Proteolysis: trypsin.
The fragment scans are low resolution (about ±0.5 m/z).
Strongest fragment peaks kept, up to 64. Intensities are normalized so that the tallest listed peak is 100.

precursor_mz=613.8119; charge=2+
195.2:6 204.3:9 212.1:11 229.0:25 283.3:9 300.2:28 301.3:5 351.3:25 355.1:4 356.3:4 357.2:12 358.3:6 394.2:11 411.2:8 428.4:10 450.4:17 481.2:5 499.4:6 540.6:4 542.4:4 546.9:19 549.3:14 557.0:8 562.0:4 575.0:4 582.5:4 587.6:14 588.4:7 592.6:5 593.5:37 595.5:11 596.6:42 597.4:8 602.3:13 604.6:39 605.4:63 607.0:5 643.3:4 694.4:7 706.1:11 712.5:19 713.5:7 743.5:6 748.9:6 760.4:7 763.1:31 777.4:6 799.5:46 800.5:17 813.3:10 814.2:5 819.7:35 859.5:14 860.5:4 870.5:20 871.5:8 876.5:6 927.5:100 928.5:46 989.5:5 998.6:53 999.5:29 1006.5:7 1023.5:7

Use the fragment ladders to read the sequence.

Precursor record: m/z 613.8119 | charge 2+ | neutral mass 1225.609 Da.

For the y series, read from the C-terminus and start from water plus a proton (19.018):
y2 204.3: +185.3 = a gap consistent with A + N, or G + K/Q
y3 351.3: +147.0 = F
y4 450.4: +99.1 = V
y5 549.3: +98.9 = V
y6 712.5: +163.2 = Y
y7 799.5: +87.0 = S
y8 870.5: +71.0 = A
y9 927.5: +57.0 = G
y10 998.6: +71.1 = A
What remains between the final y ion and the whole peptide (MH+)? 228.0 = a gap consistent with D + L/I, or E + V, or M + P, or N + N

b ions read from the N-terminal end; the starting point is a proton (1.007):
b2 229.0: +228.0 = a gap consistent with D + L/I, or E + V, or M + P, or N + N
b3 300.2: +71.2 = A
b4 357.2: +57.0 = G
b5 428.4: +71.2 = A
b ion 777.4: +349.0 = a gap consistent with W + Y
b ion 876.5: +99.1 = V
b ion 1023.5: +147.0 = F
Whole peptide (MH+, less water) minus the last b ion: 185.1 = a gap consistent with A + N, or G + K/Q

These steps get as far as <228.0>AGASYVVF<185.3>, leaving the gaps open.

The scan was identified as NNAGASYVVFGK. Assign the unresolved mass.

228.0 Da is NN, whose residues add up to 228.086.
185.3 Da is GK, whose residues add up to 185.116.
Calculated mass 1225.609 Da; observed 1225.609 Da.

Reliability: confident, 99%
Identified fragments: 204.3 = y2 | 212.1 = b2-NH3 | 229.0 = b2 | 300.2 = b3 | 351.3 = y3 | 357.2 = b4 | 411.2 = b5-NH3 | 428.4 = b5 | 450.4 = y4 | 549.3 = y5 | 557.0 = y11++ | 604.6 = p-H2O++ | 694.4 = y6-H2O | 712.5 = y6 | 713.5 = y6 isotope | 760.4 = b8-NH3 | 777.4 = b8 | 799.5 = y7 | 800.5 = y7 isotope | 859.5 = b9-NH3 | 860.5 = b9-NH3 isotope | 870.5 = y8 | 871.5 = y8 isotope | 876.5 = b9 | 927.5 = y9 | 928.5 = y9 isotope | 998.6 = y10 | 999.5 = y10 isotope | 1006.5 = b10-NH3 | 1023.5 = b10